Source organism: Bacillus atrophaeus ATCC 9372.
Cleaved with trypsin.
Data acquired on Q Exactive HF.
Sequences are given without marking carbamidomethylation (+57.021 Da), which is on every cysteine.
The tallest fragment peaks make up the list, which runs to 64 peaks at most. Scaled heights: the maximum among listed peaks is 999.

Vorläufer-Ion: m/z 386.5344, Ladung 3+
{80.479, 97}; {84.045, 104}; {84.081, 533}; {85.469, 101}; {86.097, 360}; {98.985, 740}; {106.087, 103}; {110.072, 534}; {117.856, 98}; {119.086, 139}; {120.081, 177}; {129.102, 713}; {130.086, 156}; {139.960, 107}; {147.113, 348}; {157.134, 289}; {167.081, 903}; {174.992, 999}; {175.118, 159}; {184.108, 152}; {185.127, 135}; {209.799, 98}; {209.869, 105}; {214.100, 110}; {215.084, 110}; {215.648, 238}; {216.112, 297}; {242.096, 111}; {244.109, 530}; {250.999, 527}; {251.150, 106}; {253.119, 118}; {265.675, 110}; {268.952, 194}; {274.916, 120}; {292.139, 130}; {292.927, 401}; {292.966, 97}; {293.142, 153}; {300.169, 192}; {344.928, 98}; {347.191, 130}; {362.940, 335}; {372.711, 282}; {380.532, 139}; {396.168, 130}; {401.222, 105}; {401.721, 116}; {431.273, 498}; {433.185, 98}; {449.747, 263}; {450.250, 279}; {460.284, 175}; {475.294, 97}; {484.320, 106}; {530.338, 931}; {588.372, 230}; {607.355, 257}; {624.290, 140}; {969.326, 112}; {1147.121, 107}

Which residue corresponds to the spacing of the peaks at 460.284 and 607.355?
Gap: 147.071 | Match: phenylalanine (F) | Residue mass: 147.068

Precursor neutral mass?
1156.581 Da, obtained as 3 × (m/z − 1.00728).

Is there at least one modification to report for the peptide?
No modifications to list.

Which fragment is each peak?
147.11 y1 +K | 460.28 y4 +GQK | 607.36 y5 +F | 372.71 y6(2+) +H | 401.22 y7(2+) +G | 449.75 y8(2+) +P | 300.17 y8(3+) | 129.10 y1-H2O | 130.09 y1-NH3 | 242.10 b2-H2O | 396.17 b4-H2O | 380.53 precursor-H2O(3+) | 84.05 imm Q-NH3 | 84.08 imm K-NH3 | 110.07 imm H | 120.08 imm F | 450.25 y8(2+)+i

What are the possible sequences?
QMPGHFGQKK
Est. probability: 99%